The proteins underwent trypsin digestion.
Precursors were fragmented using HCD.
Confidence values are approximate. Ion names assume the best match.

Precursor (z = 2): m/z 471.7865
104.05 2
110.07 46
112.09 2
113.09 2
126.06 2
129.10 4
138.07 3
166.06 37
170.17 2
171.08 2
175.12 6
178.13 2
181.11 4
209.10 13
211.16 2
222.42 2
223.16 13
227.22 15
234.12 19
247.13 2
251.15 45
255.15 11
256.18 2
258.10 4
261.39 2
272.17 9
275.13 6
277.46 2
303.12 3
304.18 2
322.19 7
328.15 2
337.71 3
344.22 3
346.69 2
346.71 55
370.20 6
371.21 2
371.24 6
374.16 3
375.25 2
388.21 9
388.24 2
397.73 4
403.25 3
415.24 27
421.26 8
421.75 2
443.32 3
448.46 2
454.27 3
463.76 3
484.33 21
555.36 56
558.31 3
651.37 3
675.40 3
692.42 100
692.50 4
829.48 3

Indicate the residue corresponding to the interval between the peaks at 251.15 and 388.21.
Difference 137.06, in line with histidine (H) (residue mass 137.06).

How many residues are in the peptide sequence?
8 residues.

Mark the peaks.
y1 175.12; y2 272.17; y3 371.24; y4 484.33; y5 555.36; y6 692.42; y6 2+ 346.71; y7 829.48; y7 2+ 415.24; b2 251.15; b3 388.21; y2-NH3 255.15; y6-NH3 675.40; b3-H2O 370.20; a2 223.16; HA-CO internal 181.11; HA internal 209.10; HH-CO internal 247.13; HH internal 275.13; HAI internal 322.19; HAIV internal 421.26; Imm-H 110.07; Imm-R-NH3 112.09

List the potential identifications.
- IHHAIVPR, probability 99%

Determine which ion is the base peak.
The signal at m/z 692.42 corresponds to y6, namely the last 6 residues (HAIVPR), charge 1+.